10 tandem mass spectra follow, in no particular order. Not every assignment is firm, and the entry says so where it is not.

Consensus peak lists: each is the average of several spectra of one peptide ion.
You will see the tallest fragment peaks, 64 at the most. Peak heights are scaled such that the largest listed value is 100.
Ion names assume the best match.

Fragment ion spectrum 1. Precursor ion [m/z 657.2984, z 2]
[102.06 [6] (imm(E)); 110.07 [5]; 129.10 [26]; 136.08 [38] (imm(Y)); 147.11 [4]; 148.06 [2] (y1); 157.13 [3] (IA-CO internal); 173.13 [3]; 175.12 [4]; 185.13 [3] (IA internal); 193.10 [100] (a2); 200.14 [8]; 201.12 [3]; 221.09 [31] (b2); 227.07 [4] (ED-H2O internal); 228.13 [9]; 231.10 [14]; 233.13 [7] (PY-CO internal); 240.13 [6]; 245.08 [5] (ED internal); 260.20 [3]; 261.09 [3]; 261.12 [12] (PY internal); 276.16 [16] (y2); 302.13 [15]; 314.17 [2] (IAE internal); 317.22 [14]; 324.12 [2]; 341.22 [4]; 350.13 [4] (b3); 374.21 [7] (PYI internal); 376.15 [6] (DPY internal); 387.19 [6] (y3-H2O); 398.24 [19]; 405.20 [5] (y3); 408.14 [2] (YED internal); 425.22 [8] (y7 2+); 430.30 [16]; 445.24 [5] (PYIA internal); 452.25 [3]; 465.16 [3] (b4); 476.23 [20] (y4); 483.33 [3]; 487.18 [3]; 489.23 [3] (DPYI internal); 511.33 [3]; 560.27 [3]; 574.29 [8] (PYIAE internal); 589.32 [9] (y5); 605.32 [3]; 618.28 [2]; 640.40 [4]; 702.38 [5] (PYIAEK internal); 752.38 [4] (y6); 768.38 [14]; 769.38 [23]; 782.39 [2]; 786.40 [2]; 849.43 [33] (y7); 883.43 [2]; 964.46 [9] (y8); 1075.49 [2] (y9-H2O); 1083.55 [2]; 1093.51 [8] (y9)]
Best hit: GYEDPYIAEKE (confidence 99%)

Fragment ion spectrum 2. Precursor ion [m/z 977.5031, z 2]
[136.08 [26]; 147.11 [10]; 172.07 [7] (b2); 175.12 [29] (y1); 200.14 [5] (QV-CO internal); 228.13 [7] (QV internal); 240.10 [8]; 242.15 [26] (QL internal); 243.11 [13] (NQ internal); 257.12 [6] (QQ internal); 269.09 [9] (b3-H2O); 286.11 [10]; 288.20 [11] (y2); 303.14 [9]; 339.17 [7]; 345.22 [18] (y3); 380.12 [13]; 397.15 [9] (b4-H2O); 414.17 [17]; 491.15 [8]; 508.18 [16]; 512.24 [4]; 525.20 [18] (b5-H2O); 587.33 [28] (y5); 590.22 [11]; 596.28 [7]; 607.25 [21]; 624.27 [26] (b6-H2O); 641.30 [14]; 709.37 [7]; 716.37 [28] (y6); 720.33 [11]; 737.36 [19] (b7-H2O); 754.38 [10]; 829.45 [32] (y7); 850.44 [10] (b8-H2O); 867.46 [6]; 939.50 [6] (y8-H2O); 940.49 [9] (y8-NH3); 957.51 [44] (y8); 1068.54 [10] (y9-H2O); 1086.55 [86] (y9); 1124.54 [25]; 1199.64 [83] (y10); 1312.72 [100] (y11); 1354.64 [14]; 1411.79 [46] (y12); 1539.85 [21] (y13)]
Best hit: GNN[Deamidated]QQVLLEQLENQGIR (confidence 80%); or GN[Deamidated]NQQVLLEQLENQGIR (confidence 15%)
Too few site-determining ions to place the modification firmly.

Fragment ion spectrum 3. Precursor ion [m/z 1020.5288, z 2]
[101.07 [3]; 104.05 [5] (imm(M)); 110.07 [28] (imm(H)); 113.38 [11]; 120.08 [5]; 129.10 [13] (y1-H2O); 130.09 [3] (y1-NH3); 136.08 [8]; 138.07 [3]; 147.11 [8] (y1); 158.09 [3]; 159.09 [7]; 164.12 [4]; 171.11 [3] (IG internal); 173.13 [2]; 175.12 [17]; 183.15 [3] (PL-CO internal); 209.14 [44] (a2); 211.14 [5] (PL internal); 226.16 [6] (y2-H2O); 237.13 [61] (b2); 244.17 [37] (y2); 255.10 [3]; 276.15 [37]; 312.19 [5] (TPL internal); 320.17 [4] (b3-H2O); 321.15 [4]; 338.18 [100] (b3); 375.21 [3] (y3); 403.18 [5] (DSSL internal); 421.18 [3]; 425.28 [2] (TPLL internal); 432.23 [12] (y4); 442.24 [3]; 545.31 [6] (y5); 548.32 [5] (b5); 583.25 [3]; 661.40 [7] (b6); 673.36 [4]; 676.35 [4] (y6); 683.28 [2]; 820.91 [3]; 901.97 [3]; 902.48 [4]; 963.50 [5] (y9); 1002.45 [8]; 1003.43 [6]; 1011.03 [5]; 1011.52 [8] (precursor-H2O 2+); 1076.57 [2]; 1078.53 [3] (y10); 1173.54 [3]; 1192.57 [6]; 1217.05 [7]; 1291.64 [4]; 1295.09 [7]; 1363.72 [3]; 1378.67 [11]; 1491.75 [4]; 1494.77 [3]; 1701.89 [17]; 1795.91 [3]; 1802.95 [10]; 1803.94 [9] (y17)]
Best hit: HVTPLLSVN[Deamidated]DSSLMIGMPK (confidence 99%)

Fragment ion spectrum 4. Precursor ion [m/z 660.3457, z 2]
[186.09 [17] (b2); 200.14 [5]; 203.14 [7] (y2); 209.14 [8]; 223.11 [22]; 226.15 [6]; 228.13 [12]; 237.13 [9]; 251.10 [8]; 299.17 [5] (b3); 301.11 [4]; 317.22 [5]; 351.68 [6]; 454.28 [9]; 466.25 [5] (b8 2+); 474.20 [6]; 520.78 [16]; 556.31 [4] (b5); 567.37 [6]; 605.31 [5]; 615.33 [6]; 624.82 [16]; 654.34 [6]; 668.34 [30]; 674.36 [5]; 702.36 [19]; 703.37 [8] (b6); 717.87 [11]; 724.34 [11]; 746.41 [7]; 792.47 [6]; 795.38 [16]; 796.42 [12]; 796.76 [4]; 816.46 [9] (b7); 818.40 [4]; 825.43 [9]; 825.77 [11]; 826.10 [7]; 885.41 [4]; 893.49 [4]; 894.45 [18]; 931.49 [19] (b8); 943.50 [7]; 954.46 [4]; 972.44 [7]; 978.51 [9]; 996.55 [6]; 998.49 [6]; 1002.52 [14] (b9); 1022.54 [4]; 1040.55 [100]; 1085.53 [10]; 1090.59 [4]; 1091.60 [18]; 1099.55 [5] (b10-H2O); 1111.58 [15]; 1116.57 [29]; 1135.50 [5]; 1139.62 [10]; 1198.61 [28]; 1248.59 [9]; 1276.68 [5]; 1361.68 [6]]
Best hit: GQLKEFLDAN[Deamidated]LA (confidence 99%)

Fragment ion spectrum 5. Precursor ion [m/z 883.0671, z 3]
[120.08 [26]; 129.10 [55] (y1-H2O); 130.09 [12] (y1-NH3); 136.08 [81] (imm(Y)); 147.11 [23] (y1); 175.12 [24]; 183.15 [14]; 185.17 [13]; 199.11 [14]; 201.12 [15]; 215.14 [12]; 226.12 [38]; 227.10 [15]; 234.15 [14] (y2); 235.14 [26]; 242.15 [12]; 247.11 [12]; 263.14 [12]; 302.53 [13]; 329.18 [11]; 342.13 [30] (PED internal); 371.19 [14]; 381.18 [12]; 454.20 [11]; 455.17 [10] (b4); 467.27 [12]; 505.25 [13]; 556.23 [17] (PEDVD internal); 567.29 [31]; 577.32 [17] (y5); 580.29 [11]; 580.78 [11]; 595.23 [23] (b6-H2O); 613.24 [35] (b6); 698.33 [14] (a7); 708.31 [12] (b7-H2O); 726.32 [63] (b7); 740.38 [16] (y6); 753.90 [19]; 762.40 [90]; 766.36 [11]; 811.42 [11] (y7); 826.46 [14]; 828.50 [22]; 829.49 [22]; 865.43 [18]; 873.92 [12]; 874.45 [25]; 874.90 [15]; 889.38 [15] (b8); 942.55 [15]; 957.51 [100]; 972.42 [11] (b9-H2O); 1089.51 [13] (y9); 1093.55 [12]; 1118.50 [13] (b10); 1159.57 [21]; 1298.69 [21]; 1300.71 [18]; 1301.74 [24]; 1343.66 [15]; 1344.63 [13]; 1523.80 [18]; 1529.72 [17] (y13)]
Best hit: HMDASALYTQPEDVDYAYTELSK (confidence 99%)

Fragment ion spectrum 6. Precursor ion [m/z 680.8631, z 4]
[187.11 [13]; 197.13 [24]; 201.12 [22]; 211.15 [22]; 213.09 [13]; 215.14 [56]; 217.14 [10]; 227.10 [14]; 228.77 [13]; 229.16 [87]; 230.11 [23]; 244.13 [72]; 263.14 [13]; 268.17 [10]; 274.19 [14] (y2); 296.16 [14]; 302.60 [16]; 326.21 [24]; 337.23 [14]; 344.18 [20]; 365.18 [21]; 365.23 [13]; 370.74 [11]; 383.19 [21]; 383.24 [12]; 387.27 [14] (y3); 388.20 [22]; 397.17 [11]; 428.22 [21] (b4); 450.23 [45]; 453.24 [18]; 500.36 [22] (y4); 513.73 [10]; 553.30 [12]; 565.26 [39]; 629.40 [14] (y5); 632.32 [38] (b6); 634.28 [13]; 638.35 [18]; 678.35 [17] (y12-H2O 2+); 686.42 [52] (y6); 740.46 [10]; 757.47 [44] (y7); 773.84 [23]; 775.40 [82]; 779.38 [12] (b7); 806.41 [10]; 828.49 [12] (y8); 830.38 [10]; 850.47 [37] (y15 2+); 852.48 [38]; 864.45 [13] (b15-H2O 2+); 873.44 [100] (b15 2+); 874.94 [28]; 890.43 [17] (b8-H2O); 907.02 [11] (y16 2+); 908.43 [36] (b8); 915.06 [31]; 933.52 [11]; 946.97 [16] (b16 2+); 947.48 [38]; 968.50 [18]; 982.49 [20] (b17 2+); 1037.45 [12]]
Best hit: GRVDGFFEIGLRPWDFAAGELLVR (confidence 99%)

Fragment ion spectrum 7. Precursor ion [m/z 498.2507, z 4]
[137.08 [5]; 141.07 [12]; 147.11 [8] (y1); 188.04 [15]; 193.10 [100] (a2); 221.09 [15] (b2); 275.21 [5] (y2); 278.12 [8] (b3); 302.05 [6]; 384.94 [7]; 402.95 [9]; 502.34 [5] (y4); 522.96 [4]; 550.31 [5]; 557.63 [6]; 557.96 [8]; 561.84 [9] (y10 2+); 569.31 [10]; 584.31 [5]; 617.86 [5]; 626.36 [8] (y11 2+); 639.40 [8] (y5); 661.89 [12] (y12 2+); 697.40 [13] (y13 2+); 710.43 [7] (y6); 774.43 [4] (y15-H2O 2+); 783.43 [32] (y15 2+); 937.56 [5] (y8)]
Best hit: GYGM[Oxidation]GDAAEGKNIAHQVKK (confidence 99%)

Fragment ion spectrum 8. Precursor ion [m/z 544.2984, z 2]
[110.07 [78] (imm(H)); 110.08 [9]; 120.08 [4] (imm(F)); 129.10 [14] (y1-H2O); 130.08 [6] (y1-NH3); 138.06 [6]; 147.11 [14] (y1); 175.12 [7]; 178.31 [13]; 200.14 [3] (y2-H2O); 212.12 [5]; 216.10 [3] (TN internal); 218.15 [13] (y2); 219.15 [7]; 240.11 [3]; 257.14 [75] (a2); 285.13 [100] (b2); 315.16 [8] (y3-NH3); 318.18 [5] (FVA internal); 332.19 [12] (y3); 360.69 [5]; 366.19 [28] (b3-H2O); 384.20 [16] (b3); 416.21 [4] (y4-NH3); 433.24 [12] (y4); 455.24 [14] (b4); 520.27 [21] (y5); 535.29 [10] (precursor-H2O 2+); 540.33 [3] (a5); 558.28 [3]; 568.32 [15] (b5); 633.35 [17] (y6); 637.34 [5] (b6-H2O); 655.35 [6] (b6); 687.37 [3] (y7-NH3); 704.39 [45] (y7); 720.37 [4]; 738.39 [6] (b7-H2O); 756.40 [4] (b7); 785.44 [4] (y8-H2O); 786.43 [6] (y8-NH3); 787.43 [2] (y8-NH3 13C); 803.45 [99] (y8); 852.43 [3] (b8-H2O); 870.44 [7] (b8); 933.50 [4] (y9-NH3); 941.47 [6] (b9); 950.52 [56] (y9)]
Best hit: HFVALSTNAK (confidence 99%)

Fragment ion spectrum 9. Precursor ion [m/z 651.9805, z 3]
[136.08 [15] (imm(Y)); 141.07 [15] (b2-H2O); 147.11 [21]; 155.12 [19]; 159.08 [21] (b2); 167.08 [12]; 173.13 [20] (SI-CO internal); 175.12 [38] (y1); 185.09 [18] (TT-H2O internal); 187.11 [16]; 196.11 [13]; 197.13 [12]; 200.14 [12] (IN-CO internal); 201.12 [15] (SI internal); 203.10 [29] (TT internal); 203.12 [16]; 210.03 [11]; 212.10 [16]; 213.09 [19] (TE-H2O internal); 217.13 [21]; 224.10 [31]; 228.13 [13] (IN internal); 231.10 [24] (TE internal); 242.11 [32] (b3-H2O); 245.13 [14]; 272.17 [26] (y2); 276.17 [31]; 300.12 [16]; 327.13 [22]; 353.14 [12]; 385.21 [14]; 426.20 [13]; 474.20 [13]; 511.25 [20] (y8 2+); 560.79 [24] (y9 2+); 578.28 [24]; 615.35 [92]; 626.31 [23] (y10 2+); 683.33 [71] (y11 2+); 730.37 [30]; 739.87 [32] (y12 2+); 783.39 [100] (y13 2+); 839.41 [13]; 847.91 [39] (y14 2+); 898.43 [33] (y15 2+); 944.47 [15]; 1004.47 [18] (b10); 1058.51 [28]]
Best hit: GTTESINMVAQC[Carbamidomethyl]YARPR (confidence 99%)

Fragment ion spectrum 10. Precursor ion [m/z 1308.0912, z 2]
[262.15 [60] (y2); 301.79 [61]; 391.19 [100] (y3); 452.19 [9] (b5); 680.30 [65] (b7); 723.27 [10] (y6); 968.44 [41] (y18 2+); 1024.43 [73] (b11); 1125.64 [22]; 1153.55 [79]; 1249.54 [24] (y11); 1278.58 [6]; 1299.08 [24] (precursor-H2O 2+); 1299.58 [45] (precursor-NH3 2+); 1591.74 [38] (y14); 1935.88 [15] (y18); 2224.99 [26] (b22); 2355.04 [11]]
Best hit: HGDAALDAASDSVRPLTTNGC[Carbamidomethyl]DESR (confidence 90%)

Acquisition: Origin (species): Escherichia coli. How were the ions fragmented? By HCD.